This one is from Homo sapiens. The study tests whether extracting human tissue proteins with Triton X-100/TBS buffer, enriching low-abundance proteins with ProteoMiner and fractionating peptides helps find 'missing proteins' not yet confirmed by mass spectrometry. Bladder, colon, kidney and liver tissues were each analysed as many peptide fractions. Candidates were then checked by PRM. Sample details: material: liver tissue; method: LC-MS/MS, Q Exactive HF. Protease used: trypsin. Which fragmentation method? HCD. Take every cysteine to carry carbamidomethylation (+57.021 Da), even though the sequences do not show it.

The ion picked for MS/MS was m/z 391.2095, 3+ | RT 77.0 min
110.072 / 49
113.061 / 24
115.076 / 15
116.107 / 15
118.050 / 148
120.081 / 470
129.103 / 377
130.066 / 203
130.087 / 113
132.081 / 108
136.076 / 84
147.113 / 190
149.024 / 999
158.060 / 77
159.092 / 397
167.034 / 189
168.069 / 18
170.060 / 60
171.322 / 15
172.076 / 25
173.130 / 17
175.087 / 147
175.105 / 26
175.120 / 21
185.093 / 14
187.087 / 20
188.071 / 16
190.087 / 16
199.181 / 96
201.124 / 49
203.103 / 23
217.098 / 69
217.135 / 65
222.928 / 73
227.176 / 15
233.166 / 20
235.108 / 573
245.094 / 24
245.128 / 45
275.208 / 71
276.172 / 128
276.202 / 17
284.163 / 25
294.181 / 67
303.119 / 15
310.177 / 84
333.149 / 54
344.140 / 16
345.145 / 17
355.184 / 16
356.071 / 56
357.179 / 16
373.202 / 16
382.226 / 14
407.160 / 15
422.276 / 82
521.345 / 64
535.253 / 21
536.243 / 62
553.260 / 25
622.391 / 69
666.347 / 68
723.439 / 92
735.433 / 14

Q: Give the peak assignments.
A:
- 147.113: y(1) +K
- 275.208: y(2) +K
- 422.276: y(3) +F
- 521.345: y(4) +V
- 622.391: y(5) +T
- 723.439: y(6) +T
- 129.103: y(1)-H2O
- 130.087: y(1)-NH3
- 245.094: b(2)-H2O
- 235.108: a(2)
- 120.081: imm(F)
- 159.092: imm(W)

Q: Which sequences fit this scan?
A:
#1 DFWTTVFKK (secure)

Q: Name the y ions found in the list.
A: y1, y2, y3, y4, y5 and y6.

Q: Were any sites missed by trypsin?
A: 1 (after K8).

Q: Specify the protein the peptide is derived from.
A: Trafficking protein particle complex subunit 6B (TRAPPC6B, Q86SZ2), residues 71 to 79.

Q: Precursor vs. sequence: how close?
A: Calculated m/z: 391.2097; error: -0.6 ppm.